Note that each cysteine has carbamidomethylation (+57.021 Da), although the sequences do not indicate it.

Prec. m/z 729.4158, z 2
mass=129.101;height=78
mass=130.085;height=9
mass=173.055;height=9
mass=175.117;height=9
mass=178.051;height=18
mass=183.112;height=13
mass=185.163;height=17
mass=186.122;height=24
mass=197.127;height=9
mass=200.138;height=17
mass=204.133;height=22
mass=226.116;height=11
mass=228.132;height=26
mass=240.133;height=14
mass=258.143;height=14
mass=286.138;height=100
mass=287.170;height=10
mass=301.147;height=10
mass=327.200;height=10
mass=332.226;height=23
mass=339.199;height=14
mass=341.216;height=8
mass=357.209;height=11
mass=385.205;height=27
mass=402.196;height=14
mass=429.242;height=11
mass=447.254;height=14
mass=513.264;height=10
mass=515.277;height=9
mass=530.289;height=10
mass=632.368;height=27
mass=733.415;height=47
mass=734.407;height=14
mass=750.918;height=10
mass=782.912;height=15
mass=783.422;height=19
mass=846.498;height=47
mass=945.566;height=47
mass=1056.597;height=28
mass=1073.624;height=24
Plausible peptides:
1) GDLVQVITGKDKGK, secure
Modifications: none
Chemical formula: C63H112N18O21
Calculated mass: 1456.8249 Da
Precursor error: -5.4 ppm
Intensity explained: 79%
Backbone bonds with an ion: 10 of 13
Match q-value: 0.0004
Observed mass: 1456.817 Da
Peak annotations: b3+ = 286.138; y1-H2O+ = 129.101; y9+ = 945.566; y7+ = 733.415; y8+ = 846.498; y10-NH3+ = 1056.597; b4+ = 385.205; y6+ = 632.368; int(VQ) = 228.132; y2-H2O+ = 186.122; y10+ = 1073.624; y3+ = 332.226; y2+ = 204.133; int(VQ-CO) = 200.138; a3+ = 258.143; y4+ = 447.254; int(TGKD) = 402.196; a4+ = 357.209; y4-H2O+ = 429.242; int(VQV) = 327.200; int(GKD) = 301.147; int(TGK) = 287.170; b5+ = 513.264; b2+ = 173.055; y1-NH3+ = 130.085; int(LVQ) = 341.216

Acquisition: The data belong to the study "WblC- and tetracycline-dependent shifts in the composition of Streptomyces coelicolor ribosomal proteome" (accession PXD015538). The sample was prepared from Streptomyces coelicolor A3(2). Sample conditions: strain: A3(2); material: 70S ribosome fraction; genotype: wblC deletion mutant; treatment: tetracycline; dose: 0.25 µg/ml; time: 2 h. The protease used was trypsin. Instrument used: Q Exactive. Fragmentation used: HCD.